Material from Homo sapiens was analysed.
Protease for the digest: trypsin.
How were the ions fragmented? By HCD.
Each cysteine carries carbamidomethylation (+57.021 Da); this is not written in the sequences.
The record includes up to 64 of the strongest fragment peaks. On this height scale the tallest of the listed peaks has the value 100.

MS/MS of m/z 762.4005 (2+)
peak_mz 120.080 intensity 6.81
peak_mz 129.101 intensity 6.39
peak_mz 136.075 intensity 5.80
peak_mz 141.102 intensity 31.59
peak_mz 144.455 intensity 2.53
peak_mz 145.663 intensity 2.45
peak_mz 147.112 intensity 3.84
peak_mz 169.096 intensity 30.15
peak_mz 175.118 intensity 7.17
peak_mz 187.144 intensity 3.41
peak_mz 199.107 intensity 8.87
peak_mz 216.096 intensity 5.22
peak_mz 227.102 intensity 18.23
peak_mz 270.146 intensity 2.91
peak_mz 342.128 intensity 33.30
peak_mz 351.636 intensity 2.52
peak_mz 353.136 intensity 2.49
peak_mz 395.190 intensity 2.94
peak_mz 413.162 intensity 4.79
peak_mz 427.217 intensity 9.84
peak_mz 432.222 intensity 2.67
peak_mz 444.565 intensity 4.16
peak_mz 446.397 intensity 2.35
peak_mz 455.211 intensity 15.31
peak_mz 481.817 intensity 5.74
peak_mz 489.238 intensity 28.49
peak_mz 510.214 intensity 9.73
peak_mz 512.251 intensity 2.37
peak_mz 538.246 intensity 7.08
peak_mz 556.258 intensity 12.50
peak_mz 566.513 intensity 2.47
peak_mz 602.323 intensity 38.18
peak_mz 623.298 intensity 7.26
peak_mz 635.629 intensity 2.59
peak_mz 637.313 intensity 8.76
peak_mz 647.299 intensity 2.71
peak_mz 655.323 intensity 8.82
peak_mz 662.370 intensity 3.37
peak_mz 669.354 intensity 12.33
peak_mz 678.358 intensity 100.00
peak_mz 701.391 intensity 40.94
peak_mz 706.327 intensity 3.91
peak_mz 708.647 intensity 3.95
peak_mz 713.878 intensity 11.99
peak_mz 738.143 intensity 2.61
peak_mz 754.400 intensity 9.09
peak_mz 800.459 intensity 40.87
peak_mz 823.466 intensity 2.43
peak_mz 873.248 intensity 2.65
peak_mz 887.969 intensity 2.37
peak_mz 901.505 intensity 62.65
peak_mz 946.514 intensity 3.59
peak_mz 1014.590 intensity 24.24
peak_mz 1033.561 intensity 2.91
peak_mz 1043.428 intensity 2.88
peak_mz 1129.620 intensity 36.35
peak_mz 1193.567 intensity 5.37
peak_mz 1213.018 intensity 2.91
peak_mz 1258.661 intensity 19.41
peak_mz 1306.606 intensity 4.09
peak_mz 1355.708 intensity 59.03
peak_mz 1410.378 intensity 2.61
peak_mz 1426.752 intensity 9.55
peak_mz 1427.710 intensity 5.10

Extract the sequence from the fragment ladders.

For precursor m/z 762.4005 and charge 2+: neutral mass 1522.786 Da.

The y ions, taken from the C-terminus, build up from water plus a proton (19.018):
y1 175.118: +156.100 = R
y3 432.222: +257.104 = tentatively A + W, or E + Q, order unknown
y4 489.238: +57.016 = G
y5 602.323: +113.085 = L/I
y6 701.391: +99.068 = V
y7 800.459: +99.068 = V
y8 901.505: +101.046 = T
y9 1014.590: +113.085 = L/I
y10 1129.620: +115.030 = D
y11 1258.661: +129.041 = E
y12 1355.708: +97.047 = P
y13 1426.752: +71.044 = A
The gap from the last y ion to the whole peptide (MH+) is 97.04, which corresponds to P

We read the b series from the N-terminus, starting from a proton (1.007):
b2 169.096: +168.089 = tentatively A + P, order unknown
b4 395.190: +226.094 = tentatively E + P, order unknown
b5 510.214: +115.024 = D
b6 623.298: +113.084 = L/I

These singly charged ions give only part of the sequence: PAPEDLTVVLG{257.104}R. Read L as L or I.

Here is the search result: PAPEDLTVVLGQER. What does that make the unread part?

- QE: calculated 257.101, observed 257.104
Calculated mass 1522.799 Da; observed 1522.786 Da.

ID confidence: high, 99%
Peaks accounted for: y_1 at 175.118 | y_3 at 432.222 | y_4 at 489.238 | y_5 at 602.323 | y_6 at 701.391 | y_7 at 800.459 | y_8 at 901.505 | y_9 at 1014.590 | y_10 at 1129.620 | y_11 at 1258.661 | y_12 at 1355.708 | y_12^2 at 678.358 | y_13 at 1426.752 | y_13^2 at 713.878 | b_2 at 169.096 | b_4 at 395.190 | b_5 at 510.214 | b_6 at 623.298 | y_12-18^2 at 669.354 | a_2 at 141.102 | int PE-28 at 199.107 | int PE at 227.102 | int PED at 342.128 | int APED at 413.162 | int PEDL at 455.211 | int PEDLT at 556.258 | int PEDLTV at 655.323